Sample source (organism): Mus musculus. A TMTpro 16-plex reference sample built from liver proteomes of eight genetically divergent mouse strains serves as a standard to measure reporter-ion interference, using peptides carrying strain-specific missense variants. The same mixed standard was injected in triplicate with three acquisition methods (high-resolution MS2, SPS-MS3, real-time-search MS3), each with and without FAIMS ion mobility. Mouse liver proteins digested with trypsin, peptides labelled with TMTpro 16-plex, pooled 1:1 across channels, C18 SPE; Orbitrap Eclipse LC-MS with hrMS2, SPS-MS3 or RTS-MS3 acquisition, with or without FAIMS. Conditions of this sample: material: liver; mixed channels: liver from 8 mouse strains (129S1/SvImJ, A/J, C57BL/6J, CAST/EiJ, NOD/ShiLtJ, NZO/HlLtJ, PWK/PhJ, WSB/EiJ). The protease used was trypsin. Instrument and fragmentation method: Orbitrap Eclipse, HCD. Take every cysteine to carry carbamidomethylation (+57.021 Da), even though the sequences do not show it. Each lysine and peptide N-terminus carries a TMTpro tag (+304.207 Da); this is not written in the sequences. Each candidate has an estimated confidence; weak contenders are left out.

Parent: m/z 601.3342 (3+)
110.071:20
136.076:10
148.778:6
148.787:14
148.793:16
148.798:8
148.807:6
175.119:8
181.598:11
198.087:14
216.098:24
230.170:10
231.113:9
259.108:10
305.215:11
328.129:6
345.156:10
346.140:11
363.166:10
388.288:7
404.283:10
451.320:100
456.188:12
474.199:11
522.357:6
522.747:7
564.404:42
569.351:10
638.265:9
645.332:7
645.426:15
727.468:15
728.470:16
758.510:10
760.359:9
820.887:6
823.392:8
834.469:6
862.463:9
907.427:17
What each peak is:
| m/z | ion |
|---|---|
| 110.07 | imm. H |
| 907.43 | y7+ |
| 645.43 | b4+ |
| 305.22 | cleaved tag |
| 404.28 | b1+ |
| 758.51 | b5+ |
| 760.36 | y6+ |
| 175.12 | y1+ |
| 645.33 | y5+ |
| 522.75 | y8++ |
Best candidate: VIAGLHFDQEVNR
Reliability: 0.99
Modified residues: only the fixed ones; Formula: C74[13C]7H129N21[15N]2O23; Precursor error: +0.0 ppm; Matched intensity: 21%; Bonds covered: 7 of 12; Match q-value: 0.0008; Cleavage: one end was not made by the enzyme; Order not shown by the fragments: I2-G4, Q9-N12